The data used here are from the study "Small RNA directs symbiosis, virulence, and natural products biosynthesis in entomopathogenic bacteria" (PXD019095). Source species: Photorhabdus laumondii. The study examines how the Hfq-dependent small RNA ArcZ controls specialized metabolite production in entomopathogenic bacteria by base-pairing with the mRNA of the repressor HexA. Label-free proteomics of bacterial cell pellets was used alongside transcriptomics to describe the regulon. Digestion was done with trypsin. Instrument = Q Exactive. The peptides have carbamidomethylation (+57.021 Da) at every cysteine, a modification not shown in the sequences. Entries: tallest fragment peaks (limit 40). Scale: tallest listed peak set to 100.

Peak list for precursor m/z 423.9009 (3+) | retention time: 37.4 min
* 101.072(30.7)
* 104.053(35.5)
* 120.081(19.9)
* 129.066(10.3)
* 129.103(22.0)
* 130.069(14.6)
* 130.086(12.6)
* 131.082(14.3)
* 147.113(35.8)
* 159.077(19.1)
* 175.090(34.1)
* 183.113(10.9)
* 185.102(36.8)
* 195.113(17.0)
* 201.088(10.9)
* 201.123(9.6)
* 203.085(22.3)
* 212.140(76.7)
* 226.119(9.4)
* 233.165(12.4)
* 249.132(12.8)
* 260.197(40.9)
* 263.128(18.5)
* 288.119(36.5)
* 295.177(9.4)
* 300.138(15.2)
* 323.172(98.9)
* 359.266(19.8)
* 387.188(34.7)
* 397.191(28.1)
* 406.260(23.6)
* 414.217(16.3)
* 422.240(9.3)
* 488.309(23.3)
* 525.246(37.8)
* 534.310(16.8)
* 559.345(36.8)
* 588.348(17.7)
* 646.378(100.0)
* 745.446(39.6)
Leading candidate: MAPPQVSAEVLK (secure)
Monoisotopic mass: 1268.6799 Da | Intensity explained: 73%
Matched peaks:
mz,ion
101.07,imm(Q)
104.05,imm(M)
129.10,y1-H2O
130.09,y1-NH3
131.08,internal SA-CO
147.11,y1
159.08,internal SA
175.09,a2
195.11,internal PP
201.09,internal AE
203.09,b2
226.12,internal PQ
260.20,y2
288.12,internal SAE
300.14,b3
323.17,internal PPQ
359.27,y3
387.19,internal VSAE
397.19,b4
422.24,internal PPQV
488.31,y4
525.25,b5
534.31,y10++
559.35,y5
646.38,y6
745.45,y7